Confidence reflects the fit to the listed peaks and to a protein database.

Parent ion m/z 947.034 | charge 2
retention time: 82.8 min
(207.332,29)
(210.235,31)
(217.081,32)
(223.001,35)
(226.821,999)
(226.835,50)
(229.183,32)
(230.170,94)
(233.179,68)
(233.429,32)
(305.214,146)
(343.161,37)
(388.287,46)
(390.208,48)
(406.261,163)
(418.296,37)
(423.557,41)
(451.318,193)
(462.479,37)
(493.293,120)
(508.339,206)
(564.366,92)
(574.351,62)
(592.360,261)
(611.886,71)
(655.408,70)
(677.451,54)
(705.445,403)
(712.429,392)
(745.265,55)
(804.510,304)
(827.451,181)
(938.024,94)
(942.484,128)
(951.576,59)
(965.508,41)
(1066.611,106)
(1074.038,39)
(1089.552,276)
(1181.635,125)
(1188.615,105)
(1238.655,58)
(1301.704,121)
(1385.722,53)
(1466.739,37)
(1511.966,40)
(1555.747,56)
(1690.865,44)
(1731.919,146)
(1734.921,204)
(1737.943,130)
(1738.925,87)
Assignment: (tmtpro)-TSVLVFDDGFGK(tmtpro), high, 99%
Modifications: a TMTpro tag on the N-terminus and a TMTpro tag on K12
Elemental formula: C75[13C]14H139N15[15N]4O25
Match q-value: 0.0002
From protein: Uncharacterized protein (Bd2109, Q6MLA6)
Species: Bdellovibrio bacteriovorus
Fragment assignments: 451.318 = y1; 508.339 = y2; 655.408 = y3; 712.429 = y4; 827.451 = y5; 942.484 = y6; 1089.552 = y7; 1188.615 = y8; 1301.704 = y9; 406.261 = b1; 493.293 = b2; 592.360 = b3; 705.445 = b4; 804.510 = b5; 951.576 = b6; 1066.611 = b7; 1181.635 = b8; 1238.655 = b9; 1385.722 = b10; 574.351 = b3-18; 564.366 = a3; 677.451 = a4; 938.024 = precursor-18(2+); 305.214 = intact tag

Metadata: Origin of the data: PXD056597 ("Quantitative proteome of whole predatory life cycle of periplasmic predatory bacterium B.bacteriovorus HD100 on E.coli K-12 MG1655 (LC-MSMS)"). The sample is from Bdellovibrio bacteriovorus HD100. The sample was digested using trypsin. Acquisition instrument: Orbitrap Fusion Lumos.